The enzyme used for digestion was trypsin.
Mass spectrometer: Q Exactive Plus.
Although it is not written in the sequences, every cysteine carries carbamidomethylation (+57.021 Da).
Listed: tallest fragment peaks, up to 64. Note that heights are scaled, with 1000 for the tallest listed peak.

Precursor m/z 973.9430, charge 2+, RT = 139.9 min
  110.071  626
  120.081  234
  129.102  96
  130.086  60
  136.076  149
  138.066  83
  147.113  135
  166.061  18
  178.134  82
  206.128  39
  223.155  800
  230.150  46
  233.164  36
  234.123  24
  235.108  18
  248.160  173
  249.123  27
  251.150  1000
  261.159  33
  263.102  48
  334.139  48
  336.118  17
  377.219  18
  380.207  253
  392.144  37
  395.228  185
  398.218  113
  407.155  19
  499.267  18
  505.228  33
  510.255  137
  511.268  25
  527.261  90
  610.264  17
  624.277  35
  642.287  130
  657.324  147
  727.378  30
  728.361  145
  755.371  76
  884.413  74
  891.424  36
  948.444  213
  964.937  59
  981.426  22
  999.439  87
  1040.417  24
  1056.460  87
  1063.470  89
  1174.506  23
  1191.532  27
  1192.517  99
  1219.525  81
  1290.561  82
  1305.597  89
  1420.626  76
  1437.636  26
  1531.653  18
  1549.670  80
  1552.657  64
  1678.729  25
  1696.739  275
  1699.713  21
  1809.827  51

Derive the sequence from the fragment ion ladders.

Neutral precursor mass: 1945.871 Da, from m/z 973.9430 at charge 2+.

y series, reading in from the C-terminus, initial value water plus a proton (19.018):
y1 147.113: +128.095 = K
y2 248.160: +101.047 = T
y3 395.228: +147.068 = F
y4 510.255: +115.027 = D
y5 657.324: +147.069 = F
y6 728.361: +71.037 = A
y7 891.424: +163.063 = Y
y8 948.444: +57.020 = G
y9 1063.470: +115.026 = D
y10 1192.517: +129.047 = E
y11 1305.597: +113.080 = L/I
y12 1420.626: +115.029 = D
y13 1549.670: +129.044 = E
y14 1696.739: +147.069 = F
y15 1809.827: +113.088 = L/I
Intact peptide (MH+) less the final y ion: 137.05 = H

b ions in order from the N-terminus, measured from a proton (1.007):
b2 251.150: +250.143 = maybe H + L/I; order not shown
b3 398.218: +147.068 = F
b4 527.261: +129.043 = E
b5 642.287: +115.026 = D
b6 755.371: +113.084 = L/I
b7 884.413: +129.042 = E
b8 999.439: +115.026 = D
b9 1056.460: +57.021 = G
b10 1219.525: +163.065 = Y
b11 1290.561: +71.036 = A
b12 1437.636: +147.075 = F
b13 1552.657: +115.021 = D
b14 1699.713: +147.056 = F
(MH+ - H2O) less the final b ion: 229.16 = maybe K + T; order not shown

The spectrum matches HLFEDLEDGYAFDFTK, whose calculated mass is 1945.873 Da. These steps cannot tell L from I.

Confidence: 0.99
Assignments:
110.071 → imm. H
120.081 → imm. F
129.102 → y1-H2O
130.086 → y1-NH3
136.076 → imm. Y
147.113 → y1
223.155 → a2
230.150 → y2-H2O
233.164 → internal LF-CO
235.108 → internal YA
248.160 → y2
249.123 → internal FT
251.150 → b2
261.159 → internal LF
263.102 → internal FD
334.139 → internal AFD
336.118 → internal DGY
377.219 → y3-H2O
380.207 → b3-H2O
392.144 → internal FED
395.228 → y3
398.218 → b3
407.155 → internal DGYA
499.267 → a4
505.228 → internal LFED
510.255 → y4
527.261 → b4
610.264 → b10++
624.277 → b5-H2O
642.287 → b5
657.324 → y5
727.378 → a6
728.361 → y6
755.371 → b6
884.413 → b7
891.424 → y7
948.444 → y8
964.937 → parent-H2O++
981.426 → b8-H2O
999.439 → b8
1056.460 → b9
1063.470 → y9
1174.506 → y10-H2O
1191.532 → a10
1192.517 → y10
1219.525 → b10
1290.561 → b11
1305.597 → y11
1420.626 → y12
1437.636 → b12
1531.653 → y13-H2O
1549.670 → y13
1552.657 → b13
1678.729 → y14-H2O
1696.739 → y14
1699.713 → b14
1809.827 → y15